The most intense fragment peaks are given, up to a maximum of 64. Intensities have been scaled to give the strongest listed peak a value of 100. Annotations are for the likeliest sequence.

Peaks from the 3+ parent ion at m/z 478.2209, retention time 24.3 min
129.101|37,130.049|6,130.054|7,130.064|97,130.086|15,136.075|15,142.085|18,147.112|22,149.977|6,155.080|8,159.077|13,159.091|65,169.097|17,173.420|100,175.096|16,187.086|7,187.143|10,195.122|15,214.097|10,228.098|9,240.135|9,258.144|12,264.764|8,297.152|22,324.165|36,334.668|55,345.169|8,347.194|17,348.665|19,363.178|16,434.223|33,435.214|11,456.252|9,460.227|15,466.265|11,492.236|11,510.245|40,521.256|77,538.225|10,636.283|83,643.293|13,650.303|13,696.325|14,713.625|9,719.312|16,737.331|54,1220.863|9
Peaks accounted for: y1 147.112 | y3 347.194 | y4 434.223 | y5 521.256 | y6 636.283 | y7 737.331 | b2 324.165 | b3 510.245 | b4 696.325 | b4++ 348.665 | y1-H2O 129.101 | y1-NH3 130.086 | y2-H2O 258.144 | b3-H2O 492.236 | internal SA 159.077 | Imm-W 159.091
Shortlist:
* K(cm)HWWTDSSAEK (0.70)
* anything else (0.30)
Neutral mass: 1431.641 Da

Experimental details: Source species: Homo sapiens. Conditions of this sample: strain: adipose-derived mesenchymal stromal cells; material: conditioned medium; treatment: none (resting); extract: proteins retained on 3 kDa filter. The digest was prepared with trypsin. Instrument used: Orbitrap Fusion.